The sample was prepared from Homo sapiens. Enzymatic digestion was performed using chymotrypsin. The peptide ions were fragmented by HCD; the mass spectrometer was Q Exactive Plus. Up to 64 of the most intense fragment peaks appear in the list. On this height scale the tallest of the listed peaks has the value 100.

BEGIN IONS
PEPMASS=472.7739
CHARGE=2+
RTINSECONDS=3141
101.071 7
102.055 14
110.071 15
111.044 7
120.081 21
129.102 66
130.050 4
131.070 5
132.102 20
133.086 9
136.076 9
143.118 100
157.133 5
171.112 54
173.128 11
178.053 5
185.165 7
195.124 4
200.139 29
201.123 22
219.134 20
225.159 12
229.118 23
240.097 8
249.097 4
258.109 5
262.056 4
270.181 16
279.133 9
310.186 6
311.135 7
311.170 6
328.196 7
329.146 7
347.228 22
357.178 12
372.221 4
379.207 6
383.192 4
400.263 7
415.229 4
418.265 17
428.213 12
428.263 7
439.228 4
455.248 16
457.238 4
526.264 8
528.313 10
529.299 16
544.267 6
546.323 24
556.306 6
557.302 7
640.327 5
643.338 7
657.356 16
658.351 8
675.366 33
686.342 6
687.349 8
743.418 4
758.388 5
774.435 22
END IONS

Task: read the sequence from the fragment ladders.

The precursor at m/z 472.7739 with charge 2+ has a neutral mass of 943.533 Da.

Stepping through the y ions from the C-terminus, beginning from water plus a proton (19.018):
y1 132.102: +113.084 = L/I
y2 219.134: +87.032 = S
y3 347.228: +128.094 = K
y4 418.265: +71.037 = A
y5 546.323: +128.058 = Q
y6 675.366: +129.043 = E
y7 774.435: +99.069 = V
Delta (MH+ - last y): 170.11 = a gap that may be A + V, or G + L/I (this step gives no order)

b series, read from the N-terminus, starting from a proton (1.007):
b2 171.112: +170.105 = a gap that may be A + V, or G + L/I (this step gives no order)
b3 270.181: +99.069 = V

Partial sequence: [gap 170.105]VEQAKSL. Leu and Ile weigh the same, so both are written L.

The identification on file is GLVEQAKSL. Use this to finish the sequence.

GL accounts for the 170.105 gap (calc. 170.106).
The peptide's calculated mass is 943.534 Da.

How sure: 99%
Assignments: 143.118 -> a(2), 171.112 -> b(2), 675.366 -> y(6), 200.139 -> internal-AK, 546.323 -> y(5), 229.118 -> internal-VE, 201.123 -> y(2)-H2O, 347.228 -> y(3), 774.435 -> y(7), 132.102 -> y(1), 219.134 -> y(2), 418.265 -> y(4), 270.181 -> b(3), 529.299 -> y(5)-NH3, 657.356 -> y(6)-H2O, 102.055 -> imm(E), 357.178 -> internal-VEQ, 428.213 -> internal-VEQA, 528.313 -> y(5)-H2O, 240.097 -> internal-EQ-H2O, 328.196 -> internal-QAK, 101.071 -> imm(Q), 329.146 -> internal-EQA, 311.135 -> internal-EQA-H2O, 379.207 -> y(7)-NH3²⁺, 258.109 -> internal-EQ, 415.229 -> internal-QAKS, 457.238 -> internal-EQAK